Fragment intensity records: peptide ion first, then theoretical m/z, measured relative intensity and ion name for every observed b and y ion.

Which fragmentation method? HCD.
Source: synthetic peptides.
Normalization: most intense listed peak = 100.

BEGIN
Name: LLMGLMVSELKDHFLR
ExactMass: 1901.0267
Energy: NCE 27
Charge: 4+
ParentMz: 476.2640
          Mass  rel. int. (%)            ion
============================================
       175.119              2             y1
       227.175             26             b2
       286.669              2           y4++
       288.203              2             y2
       344.182              1           y5++
       358.216              1             b3
       382.208              5          y9+++
       408.230              2           y6++
       415.231              6         y10+++
       415.237              6             b4
       435.271              2             y3
       458.911              7         y11+++
       464.772              9           y7++
       496.606              8         y12+++
       515.613             11         y13+++
       528.321              7             b5
       529.293              5           y8++
       559.293             63         y14+++
       572.330              7             y4
       572.809             77           y9++
       596.988              8         y15+++
       622.343             60          y10++
       659.362              5             b6
       687.357              7             y5
       687.864             66          y11++
       744.406             18          y12++
       772.916            100          y13++
       815.452              5             y6
       838.437              8          y14++
       928.536              2             y7
      1144.611              3             y9
END

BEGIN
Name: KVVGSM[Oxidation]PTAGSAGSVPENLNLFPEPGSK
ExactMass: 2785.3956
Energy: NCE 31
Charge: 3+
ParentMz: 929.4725
          Mass  rel. int. (%)            ion
============================================
       147.113              3             y1
       228.171              2             b2
       234.145              4             y2
       291.166              3             y3
       327.239              7             b3
       384.261              1             b4
       388.219            100             y4
       408.718              2           b8++
       444.236              5           b9++
       471.293              3             b5
       472.747              5          b10++
       516.263             10          b11++
       517.262              5             y5
       551.782              4          b12++
       580.292              7          b13++
       614.314             95             y6
       618.328             18             b6
       623.808              6          b14++
       673.343              2          b15++
       715.381              2             b7
       721.370             32          y13++
       721.869             23          b16++
       761.383             43             y7
       770.904              3          y14++
       816.428              7             b8
       874.467             12             y8
       887.466             11             b9
       899.954              4          b19++
       944.487              6            b10
       956.975              1          b20++
       988.510             21             y9
      1013.517              6          b21++
      1031.519              7            b11
      1036.518              2          y21++
      1101.594              6            y10
      1102.556              8            b12
      1159.578              4            b13
      1215.637              8            y11
      1230.589              3          y25++
      1246.610             10            b14
      1248.626              1          b25++
      1329.658              2          y27++
      1344.679              4            y12
      1345.678             28            b15
      1441.732             61            y13
      1442.731             42            b16
END

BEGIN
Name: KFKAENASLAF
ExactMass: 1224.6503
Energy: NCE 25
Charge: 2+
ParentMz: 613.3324
          Mass  rel. int. (%)            ion
============================================
       166.086             65             y1
       237.123             82             y2
       276.171             11             b2
       350.207              8             y3
       395.216              4           b7++
       404.266              9             b3
       438.732             18           b8++
       475.303              7             b4
       495.274             64           b9++
       508.277             18             y5
       530.793            100          b10++
       622.320              3             y6
       718.388              8             b6
       789.425             30             b7
       822.399              3             y8
       876.457             46             b8
       950.494             10             y9
       989.541             81             b9
      1060.579             33            b10
      1097.563             14            y10
END

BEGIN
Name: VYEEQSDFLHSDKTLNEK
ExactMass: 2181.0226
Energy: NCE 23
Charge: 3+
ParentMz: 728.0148
          Mass  rel. int. (%)            ion
============================================
       147.113              3             y1
       263.139             32             b2
       390.198              1             y3
       392.182              8             b3
       467.746              2           y8++
       521.224              4             b4
       536.275              2           y9++
       604.330              2             y5
       649.283              3             b5
       666.351              4          y11++
       668.296              1          b11++
       723.865              6          y12++
       767.381             19          y13++
       831.410             18          y14++
       895.931             36          y15++
       896.923             11          b15++
       934.484              2             y8
       960.453            100          y16++
      1041.984             24          y17++
      1071.543              1             y9
END

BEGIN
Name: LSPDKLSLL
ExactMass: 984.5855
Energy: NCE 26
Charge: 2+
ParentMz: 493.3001
          Mass  rel. int. (%)            ion
============================================
       132.102              9             y1
       201.123             19             b2
       245.186              1             y2
       327.695              2           b6++
       332.218              1             y3
       371.211              1           b7++
       393.242            100           y7++
       427.753              1           b8++
       436.758              5           y8++
       445.302              1             y4
       541.298              2             b5
       573.397              2             y5
       654.382              8             b6
       688.424              3             y6
       741.414              3             b7
       785.477             37             y7
       854.498              5             b8
       872.509              4             y8
END

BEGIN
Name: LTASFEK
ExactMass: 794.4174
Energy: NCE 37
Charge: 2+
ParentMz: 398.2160
          Mass  rel. int. (%)            ion
============================================
       147.113             84             y1
       215.139             23             b2
       276.155            100             y2
       423.224             72             y3
       510.256             84             y4
       581.293             66             y5
       682.341             56             y6
END

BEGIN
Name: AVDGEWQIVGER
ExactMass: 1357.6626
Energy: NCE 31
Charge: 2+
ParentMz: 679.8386
          Mass  rel. int. (%)            ion
============================================
       171.113             32             b2
       175.119             15             y1
       286.140             13             b3
       304.162              3             y2
       343.161              5             b4
       361.183             47             y3
       460.251             43             y4
       472.204              9             b5
       573.336             41             y5
       644.320              1          y11++
       658.283              5             b6
       701.394             48             y6
       786.342              4             b7
       887.473             85             y7
       899.426              3             b8
       998.494              2             b9
      1016.516             16             y8
      1055.516              2            b10
      1073.537             40             y9
      1188.564            100            y10
      1287.633              1            y11
END

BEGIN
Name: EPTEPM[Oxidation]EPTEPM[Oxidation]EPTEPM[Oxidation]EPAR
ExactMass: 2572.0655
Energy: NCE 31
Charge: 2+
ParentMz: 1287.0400
          Mass  rel. int. (%)            ion
============================================
       175.119              9             y1
       328.150             22             b3
       343.209             39             y3
       457.193             13             b4
       472.251              8             y4
       701.281             68             b6
       708.810             13          y12++
       716.340             95             y6
       830.324             24             b7
       845.382             11             y7
       872.382             23          y15++
       936.903              3          y16++
       946.430              6             y8
      1010.421             12          y17++
      1028.424              8             b9
      1043.483             79             y9
      1058.947             74          y18++
      1157.467             12            b10
      1172.525             12            y10
      1222.519              4          y21++
      1319.561              2            y11
      1401.555              6            b12
      1416.613            100            y12
      1545.656             12            y13
      1646.704              6            y14
      1743.756             41            y15
      1872.799              6            y16
END

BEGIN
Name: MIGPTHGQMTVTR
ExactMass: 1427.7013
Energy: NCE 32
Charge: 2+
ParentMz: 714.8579
          Mass  rel. int. (%)            ion
============================================
       175.119             20             y1
       245.132              6             b2
       276.167              4             y2
       302.153              4             b3
       368.195              2           y6++
       375.235              3             y3
       465.235             33           y8++
       476.283              6             y4
       515.759              6           y9++
       564.285             23          y10++
       592.796            100          y11++
       607.323              7             y5
       637.313              6             b6
       649.338             19          y12++
       694.334              1             b7
       735.382              9             y6
       792.403             56             y7
       822.393              2             b8
       929.462             22             y8
       953.433              2             b9
      1030.510             10             y9
      1127.563              8            y10
      1184.584             29            y11
END

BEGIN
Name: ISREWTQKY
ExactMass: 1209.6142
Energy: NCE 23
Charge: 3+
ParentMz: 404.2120
          Mass  rel. int. (%)            ion
============================================
       179.116              1           b3++
       182.081              5             y1
       201.123              3             b2
       219.621              1           y3++
       243.637              1           b4++
       270.145              1           y4++
       310.176              4             y2
       336.677              2           b5++
       357.224              1             b3
       363.184              1           y5++
       387.201              1           b6++
       438.235              3             y3
       451.230              1           b7++
       486.267              1             b4
       505.756              6           y7++
       515.277              1           b8++
       539.282              4             y4
       549.272            100           y8++
       672.346              1             b5
       725.362              1             y5
       773.394              1             b6
       854.404              1             y6
       901.453              1             b7
END

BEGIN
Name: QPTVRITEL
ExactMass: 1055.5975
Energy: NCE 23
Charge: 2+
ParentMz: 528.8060
          Mass  rel. int. (%)            ion
============================================
       132.102            100             y1
       261.145             22             y2
       362.192             14             y3
       475.276              9             y4
       631.377             35             y5
       831.493             27             y7
       925.510             15             b8
END

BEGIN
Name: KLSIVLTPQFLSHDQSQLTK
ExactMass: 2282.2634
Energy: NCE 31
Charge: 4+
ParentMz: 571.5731
          Mass  rel. int. (%)            ion
============================================
       147.113              9             y1
       242.186              4             b2
       248.160              8             y2
       327.731              2           b6++
       329.218              1             b3
       361.245              4             y3
       378.255              8           b7++
       442.302             12             b4
       478.743              6           y8++
       489.303              2             y4
       510.263             99         y13+++
       522.259              9           y9++
       541.371             41             b5
       543.946              7         y14+++
       578.801              7          y10++
       652.336             41          y11++
       654.455             44             b6
       704.394              8             y6
       716.365             16          y12++
       755.503             16             b7
       764.891            100          y13++
       815.415              9          y14++
       819.421              8             y7
       871.957              2          y15++
       956.480              5             y8
      1043.512              8             y9
      1156.596              3            y10
      1303.664              4            y11
END